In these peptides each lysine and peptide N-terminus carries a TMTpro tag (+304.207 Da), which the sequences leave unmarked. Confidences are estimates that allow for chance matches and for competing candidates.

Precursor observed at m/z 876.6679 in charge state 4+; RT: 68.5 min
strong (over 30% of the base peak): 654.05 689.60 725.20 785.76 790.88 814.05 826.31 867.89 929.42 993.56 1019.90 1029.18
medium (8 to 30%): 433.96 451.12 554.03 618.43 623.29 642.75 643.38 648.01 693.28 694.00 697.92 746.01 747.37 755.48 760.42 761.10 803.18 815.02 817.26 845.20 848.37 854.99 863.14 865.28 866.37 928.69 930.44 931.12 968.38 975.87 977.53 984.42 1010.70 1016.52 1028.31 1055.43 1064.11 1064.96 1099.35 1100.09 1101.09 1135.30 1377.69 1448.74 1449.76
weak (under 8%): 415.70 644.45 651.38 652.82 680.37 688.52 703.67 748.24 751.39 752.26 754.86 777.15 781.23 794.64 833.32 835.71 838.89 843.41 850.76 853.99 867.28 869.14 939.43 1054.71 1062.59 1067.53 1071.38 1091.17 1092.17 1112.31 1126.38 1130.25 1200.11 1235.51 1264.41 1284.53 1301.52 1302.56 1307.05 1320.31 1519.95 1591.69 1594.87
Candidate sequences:
1. QSQVTEEEAAAAQTEGPSTPSSFPAQEEHR | 99%
Modifications: only the fixed ones; Elemental formula: C140[13C]7H228N40[15N]2O57; Calculated mass: 3502.6409 Da; Share of listed intensity explained: 17%; Backbone bonds with an ion: 13 of 29; Source protein: A-kinase anchor protein 12 (Akap12, Q9WTQ5); Location: 1173-1202; Species: Mus musculus; Order not shown by the fragments: Q1-Q3, V4-T5, A12-Q13, T14-E15, G16-P17, P20-S21, S22-A25, Q26-R30
Peak assignments: 642.75: y11^2+, 648.01: b3, 693.28: y12^2+, 697.92: y5, 814.05: y15^2+, 848.37: b5, 929.42: y17^2+, 939.43: b15^2+, 1016.52: b17^2+, 1028.31: y19^2+, 1064.11: y20^2+, 1099.35: y21^2+, 1100.09: y9, 1101.09: y9 isotope, 1135.30: y22^2+

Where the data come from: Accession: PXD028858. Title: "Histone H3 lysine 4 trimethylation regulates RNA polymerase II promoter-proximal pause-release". Sample origin: Mus musculus. Digestion enzyme: trypsin. Instrument = Orbitrap Fusion Lumos; fragmentation = CID. Low-resolution MS/MS; allow 0.5 m/z on fragment masses.